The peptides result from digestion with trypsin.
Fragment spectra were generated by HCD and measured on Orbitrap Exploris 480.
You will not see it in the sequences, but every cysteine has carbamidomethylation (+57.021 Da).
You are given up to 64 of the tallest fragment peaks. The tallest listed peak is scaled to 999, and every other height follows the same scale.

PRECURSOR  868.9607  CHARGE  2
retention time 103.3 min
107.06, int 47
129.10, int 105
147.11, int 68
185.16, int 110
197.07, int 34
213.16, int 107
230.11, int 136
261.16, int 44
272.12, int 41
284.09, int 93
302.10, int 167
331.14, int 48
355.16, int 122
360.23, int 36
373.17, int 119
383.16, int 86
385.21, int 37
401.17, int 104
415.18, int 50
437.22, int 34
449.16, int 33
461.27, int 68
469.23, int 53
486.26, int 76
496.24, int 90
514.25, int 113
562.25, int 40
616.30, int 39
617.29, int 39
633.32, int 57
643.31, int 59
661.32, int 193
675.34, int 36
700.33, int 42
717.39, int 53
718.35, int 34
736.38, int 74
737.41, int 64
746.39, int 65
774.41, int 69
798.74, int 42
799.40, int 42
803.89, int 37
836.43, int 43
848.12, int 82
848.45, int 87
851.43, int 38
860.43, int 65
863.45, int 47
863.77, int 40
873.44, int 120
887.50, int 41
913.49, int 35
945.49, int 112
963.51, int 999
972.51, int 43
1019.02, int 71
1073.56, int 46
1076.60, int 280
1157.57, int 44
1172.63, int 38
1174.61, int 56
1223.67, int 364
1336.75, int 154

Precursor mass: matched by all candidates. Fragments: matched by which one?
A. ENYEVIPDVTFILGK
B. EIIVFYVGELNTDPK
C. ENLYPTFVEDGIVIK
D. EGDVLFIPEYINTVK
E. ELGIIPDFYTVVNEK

D, EGDVLFIPEYINTVK. How many b and y ions does each candidate match? 1 for A, 4 for B, 3 for C, 11 for D and 1 for E.

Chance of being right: 0.99
Peak labels:
129.10: y1-H2O
147.11: y1
261.16: int(LF)
272.12: int(GDV)
284.09: b3-H2O
302.10: b3
360.23: int(VLF)
373.17: a4
383.16: b4-H2O
385.21: int(GDVL)
401.17: b4
461.27: y4
486.26: a5
496.24: b5-H2O
514.25: b5
617.29: int(PEYIN)
633.32: a6
643.31: b6-H2O
661.32: b6
774.41: b7
848.45: y7-H2O
963.51: y8
1076.60: y9
1223.67: y10
1336.75: y11
Further peaks fit a co-eluting peptide: VLNDKFGILDGLM[Oxidation]TTVHSTTATQK [z=3] - b2 213.16, b6 717.39, y7 736.38, y8 873.44, b8 887.50, y9 972.51, y10 1073.56, b11 1172.63, y11 1174.61